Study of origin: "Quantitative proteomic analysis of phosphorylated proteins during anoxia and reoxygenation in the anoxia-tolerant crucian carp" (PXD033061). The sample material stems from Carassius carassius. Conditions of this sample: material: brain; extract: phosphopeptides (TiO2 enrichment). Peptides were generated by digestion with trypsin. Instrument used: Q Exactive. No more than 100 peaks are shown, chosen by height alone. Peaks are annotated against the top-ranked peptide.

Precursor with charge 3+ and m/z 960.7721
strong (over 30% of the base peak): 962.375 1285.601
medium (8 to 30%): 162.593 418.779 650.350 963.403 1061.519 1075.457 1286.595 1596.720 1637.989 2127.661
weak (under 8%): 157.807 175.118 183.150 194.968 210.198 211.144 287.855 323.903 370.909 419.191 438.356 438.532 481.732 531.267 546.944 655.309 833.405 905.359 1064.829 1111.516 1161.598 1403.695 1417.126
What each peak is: 175.118 y1 | 419.191 y3 | 905.359 y7 | 962.375 y8 | 1075.457 y9 | 1285.601 y11 | 833.405 b7 | 481.732 b8^2 | 1061.519 b9 | 531.267 b9^2 | 183.150 int. PL-28 | 211.144 int. PL | 1286.595 y11 iso1
Rank 1: DGRDYIIEVVGC[+57.0215]SMPLIGDQQDEDR (prob. 0.90)
Theoretical neutral mass: 2879.3066 Da
Share of listed intensity explained: 58%
Bonds covered: 9 of 24
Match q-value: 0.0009
Source protein: Synapsin-1 (LOC113096335, A0A6P6P9R4)
Precursor neutral mass: 2879.294 Da
Order not shown by the fragments: D1-I7, V10-M14, P15-L16, D19-D22, E23-D24